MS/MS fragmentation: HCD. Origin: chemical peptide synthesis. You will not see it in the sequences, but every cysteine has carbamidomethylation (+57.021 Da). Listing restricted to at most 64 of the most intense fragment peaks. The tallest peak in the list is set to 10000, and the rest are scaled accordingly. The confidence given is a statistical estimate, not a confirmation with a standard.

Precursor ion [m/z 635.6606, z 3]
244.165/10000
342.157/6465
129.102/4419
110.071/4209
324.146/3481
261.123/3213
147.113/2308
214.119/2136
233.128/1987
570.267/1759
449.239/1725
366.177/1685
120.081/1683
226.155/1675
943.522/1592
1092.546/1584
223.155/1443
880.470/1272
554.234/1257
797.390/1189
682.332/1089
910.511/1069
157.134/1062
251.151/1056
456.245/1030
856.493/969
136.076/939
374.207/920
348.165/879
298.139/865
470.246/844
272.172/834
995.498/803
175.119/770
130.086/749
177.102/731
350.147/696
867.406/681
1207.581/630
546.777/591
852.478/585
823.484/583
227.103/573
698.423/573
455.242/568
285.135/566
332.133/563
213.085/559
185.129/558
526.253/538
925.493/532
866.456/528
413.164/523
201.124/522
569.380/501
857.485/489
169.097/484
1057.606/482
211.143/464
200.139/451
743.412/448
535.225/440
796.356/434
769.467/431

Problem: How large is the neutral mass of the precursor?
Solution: By the relation M = (m/z − 1.00728) × 3, M is 1903.960 Da.

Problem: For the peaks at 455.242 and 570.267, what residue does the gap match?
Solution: It works out to 115.025, which fits aspartate (D) (residue mass 115.027).

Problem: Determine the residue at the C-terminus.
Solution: Lysine, K.

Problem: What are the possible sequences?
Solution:
  GFHIDPEALKGFHPDPK (0.99)

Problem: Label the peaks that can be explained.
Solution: 147.113 (y1), 244.165 (y2), 456.245 (y4), 797.390 (y7), 925.493 (y8), 342.157 (b3), 455.242 (b4), 570.267 (b5), 796.356 (b7), 867.406 (b8), 129.102 (y1-H2O), 130.086 (y1-NH3), 226.155 (y2-H2O), 324.146 (b3-H2O), 177.102 (a2), 157.134 (AL-CO internal), 185.129 (AL internal), 213.085 (DP internal), 223.155 (HI-CO internal), 227.103 (PE internal), 251.151 (HI internal), 285.135 (FH internal), 298.139 (PEA internal), 350.147 (HPD internal), 366.177 (HID internal), 413.164 (DPEA internal), 110.071 (imm(H)), 120.081 (imm(F))

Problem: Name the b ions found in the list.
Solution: b3, b4, b5, b7 and b8.

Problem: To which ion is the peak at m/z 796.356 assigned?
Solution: m/z 796.356 is due to b7, that is, the first 7 residues (GFHIDPE), charge 1+.

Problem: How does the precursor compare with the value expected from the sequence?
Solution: The calculated m/z is 635.6600, so the error is +1.0 ppm.

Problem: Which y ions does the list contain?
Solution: y1, y2, y4, y7 and y8.